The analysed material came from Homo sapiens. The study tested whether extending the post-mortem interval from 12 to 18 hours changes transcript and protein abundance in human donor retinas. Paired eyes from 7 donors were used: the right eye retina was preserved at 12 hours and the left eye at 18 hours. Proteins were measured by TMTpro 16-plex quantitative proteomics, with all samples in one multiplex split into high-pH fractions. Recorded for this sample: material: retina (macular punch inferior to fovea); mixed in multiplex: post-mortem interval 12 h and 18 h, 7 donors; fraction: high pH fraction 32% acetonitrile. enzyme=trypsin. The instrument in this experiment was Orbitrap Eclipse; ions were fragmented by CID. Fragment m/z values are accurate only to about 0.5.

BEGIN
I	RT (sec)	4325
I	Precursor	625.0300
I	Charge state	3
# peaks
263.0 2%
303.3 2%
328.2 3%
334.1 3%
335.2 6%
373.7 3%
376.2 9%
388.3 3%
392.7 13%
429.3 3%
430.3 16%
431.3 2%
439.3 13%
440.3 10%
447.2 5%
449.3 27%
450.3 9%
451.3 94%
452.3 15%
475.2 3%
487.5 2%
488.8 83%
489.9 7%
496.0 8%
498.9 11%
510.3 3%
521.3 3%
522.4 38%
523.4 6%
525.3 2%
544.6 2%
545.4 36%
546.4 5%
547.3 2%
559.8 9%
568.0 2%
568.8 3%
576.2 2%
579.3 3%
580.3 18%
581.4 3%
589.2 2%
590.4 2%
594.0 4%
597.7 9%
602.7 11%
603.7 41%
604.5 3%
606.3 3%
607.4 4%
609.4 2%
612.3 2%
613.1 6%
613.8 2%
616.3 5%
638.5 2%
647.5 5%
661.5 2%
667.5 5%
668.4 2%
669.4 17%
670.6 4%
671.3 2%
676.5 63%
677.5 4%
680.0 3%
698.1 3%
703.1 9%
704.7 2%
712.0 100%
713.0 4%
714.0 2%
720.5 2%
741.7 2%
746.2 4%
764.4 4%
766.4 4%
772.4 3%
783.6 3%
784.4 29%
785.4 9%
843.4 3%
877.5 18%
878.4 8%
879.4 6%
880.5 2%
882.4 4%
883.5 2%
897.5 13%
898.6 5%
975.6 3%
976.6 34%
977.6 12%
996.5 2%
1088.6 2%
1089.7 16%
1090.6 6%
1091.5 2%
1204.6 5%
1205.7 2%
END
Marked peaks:
| m/z | ion |
|---|---|
| 451.3 | y1+ |
| 522.4 | y2+ |
| 669.4 | y3+ |
| 784.4 | y4+ |
| 392.7 | y4++ |
| 897.5 | y5+ |
| 449.3 | y5++ |
| 996.5 | y6+ |
| 498.9 | y6++ |
| 647.5 | y9++ |
| 580.3 | b2+ |
| 764.4 | b4+ |
| 877.5 | b5+ |
| 439.3 | b5++ |
| 976.6 | b6+ |
| 488.8 | b6++ |
| 1089.7 | b7+ |
| 545.4 | b7++ |
| 1204.6 | b8+ |
| 602.7 | b8++ |
| 676.5 | b9++ |
| 712.0 | b10++ |
| 766.4 | y4-H2O+ |
| 430.3 | b5-H2O++ |
| 703.1 | b10-H2O++ or y10-NH3++ |
| 523.4 | y2+ M+1 |
| 581.4 | b2+ M+1 |
| 785.4 | y4+ M+1 |
| 878.4 | b5+ M+1 |
| 898.6 | y5+ M+1 |
| 977.6 | b6+ M+1 |
| 1090.6 | b7+ M+1 |
| 1205.7 | b8+ M+1 |
Top hit: (+304.21)-FQPSLVLDM(+15.99)AK(+304.21)
Match probability: 99%
Theoretical neutral mass: 1872.0676 Da; Precursor error: +0.3 ppm; Share of listed intensity explained: 72%; Bond coverage: 8 of 10; From protein: Retinol-binding protein 3 (RBP3, P10745); Position in protein: 23-33; Specificity: one end was not made by the enzyme; Stretches of unproven order: F1-Q2, P3-S4